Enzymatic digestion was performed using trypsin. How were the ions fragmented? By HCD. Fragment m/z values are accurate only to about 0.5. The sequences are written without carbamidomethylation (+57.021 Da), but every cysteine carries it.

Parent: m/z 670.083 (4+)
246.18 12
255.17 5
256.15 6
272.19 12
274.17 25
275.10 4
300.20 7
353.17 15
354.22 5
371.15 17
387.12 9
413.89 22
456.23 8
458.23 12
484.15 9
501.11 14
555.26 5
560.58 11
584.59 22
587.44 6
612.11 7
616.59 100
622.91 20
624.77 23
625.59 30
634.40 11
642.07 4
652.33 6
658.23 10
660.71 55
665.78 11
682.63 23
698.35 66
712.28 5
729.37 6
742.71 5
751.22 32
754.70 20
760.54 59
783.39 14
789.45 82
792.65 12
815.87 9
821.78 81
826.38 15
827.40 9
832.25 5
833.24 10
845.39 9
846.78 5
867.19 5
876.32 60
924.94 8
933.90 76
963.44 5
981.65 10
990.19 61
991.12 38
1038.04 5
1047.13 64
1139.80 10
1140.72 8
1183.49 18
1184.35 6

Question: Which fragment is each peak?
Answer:
413.89 → y8++
458.23 → y4+
501.11 → y13+++
560.58 → y10++
584.59 → y15+++
587.44 → y5+
622.91 → y16+++
624.77 → y11++
658.23 → y6+ or b12++
660.71 → y17+++
665.78 → precursor-H2O++++
682.63 → y12++
698.35 → y18+++
729.37 → y7+
751.22 → y13++
760.54 → y19+++
789.45 → y20+++
821.78 → y21+++
826.38 → y8+
827.40 → y8+ isotope
845.39 → y22+++
876.32 → y15++
933.90 → y16++
963.44 → y9+
990.19 → y17++
1139.80 → y19++
1183.49 → y20++

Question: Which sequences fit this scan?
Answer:
1) GSAPSWLLDSYHDERHPAAEGLLR (99%)

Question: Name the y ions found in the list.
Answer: y4, y5, y7, y8, y9, y10, y11, y12, y13, y15, y16, y17, y18, y19, y20, y21 and y22.

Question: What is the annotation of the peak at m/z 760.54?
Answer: The peak at m/z 760.54 is y19+++: the last 19 residues (WLLDSYHDERHPAAEGLLR), charge 3+.

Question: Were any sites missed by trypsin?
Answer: Yes, 1: after R15.